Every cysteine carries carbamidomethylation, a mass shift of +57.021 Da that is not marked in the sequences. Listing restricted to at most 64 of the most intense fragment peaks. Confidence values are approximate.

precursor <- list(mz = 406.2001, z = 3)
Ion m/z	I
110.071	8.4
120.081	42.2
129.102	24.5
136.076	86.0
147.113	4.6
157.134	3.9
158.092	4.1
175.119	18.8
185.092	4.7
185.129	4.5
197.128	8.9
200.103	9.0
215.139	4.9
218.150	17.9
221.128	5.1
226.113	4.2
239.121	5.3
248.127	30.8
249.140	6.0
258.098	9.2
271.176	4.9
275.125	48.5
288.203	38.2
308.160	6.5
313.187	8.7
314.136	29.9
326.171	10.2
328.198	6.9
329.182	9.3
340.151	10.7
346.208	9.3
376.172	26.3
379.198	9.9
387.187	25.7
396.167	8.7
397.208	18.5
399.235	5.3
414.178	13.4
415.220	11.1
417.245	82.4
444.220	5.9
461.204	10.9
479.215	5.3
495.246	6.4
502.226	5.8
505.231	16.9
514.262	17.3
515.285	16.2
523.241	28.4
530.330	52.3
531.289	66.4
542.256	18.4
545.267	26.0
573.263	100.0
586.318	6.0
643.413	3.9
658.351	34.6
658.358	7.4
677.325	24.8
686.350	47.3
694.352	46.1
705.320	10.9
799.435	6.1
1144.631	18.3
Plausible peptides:
1) HHTFYNELR (99%)
Formula: C55H77N17O15; Share of listed intensity explained: 45%; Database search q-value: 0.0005
Fragment assignments:
imm. H	110.071
imm. F	120.081
imm. Y	136.076
y1-NH3+	158.092
y1+	175.119
y2-NH3+	271.176
b2+	275.125
y2+	288.203
b3+	376.172
y3-H2O+	399.235
y3+	417.245
a4+	495.246
b4-H2O+	505.231
y4-NH3+	514.262
b4+	523.241
y4+	531.289
y5-NH3+	677.325
y5+	694.352

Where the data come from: Origin (species): Homo sapiens. Protease used: trypsin. Note that the instrument was Orbitrap Fusion Lumos. Fragments with a clear isotope pattern were recalculated as singly charged ions.